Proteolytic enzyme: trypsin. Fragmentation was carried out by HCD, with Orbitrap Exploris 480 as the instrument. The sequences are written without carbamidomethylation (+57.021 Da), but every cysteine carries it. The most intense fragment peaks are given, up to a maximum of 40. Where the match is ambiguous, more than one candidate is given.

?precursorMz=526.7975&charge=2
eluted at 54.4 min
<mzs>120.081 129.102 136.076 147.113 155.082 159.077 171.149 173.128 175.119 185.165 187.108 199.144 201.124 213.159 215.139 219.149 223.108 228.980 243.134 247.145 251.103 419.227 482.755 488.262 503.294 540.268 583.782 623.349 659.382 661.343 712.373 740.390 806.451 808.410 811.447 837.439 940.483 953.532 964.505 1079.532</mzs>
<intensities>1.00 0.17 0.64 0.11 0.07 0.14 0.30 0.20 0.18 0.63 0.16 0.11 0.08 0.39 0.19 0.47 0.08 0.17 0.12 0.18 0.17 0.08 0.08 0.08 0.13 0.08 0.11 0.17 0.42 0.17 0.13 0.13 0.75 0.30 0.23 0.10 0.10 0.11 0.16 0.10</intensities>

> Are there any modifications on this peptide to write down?
No, there is none to report.

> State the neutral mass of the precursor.
1051.580 Da = 2 × (m/z − 1.00728).

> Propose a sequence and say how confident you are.
VFFGVLNTR (confident, 99%)

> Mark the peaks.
{"imm(F)": 120.081, "y1": 175.119, "a2": 219.149, "b2": 247.145, "y4": 503.294, "y6": 659.382, "y7": 806.451}

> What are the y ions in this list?
y1, y4, y6 and y7.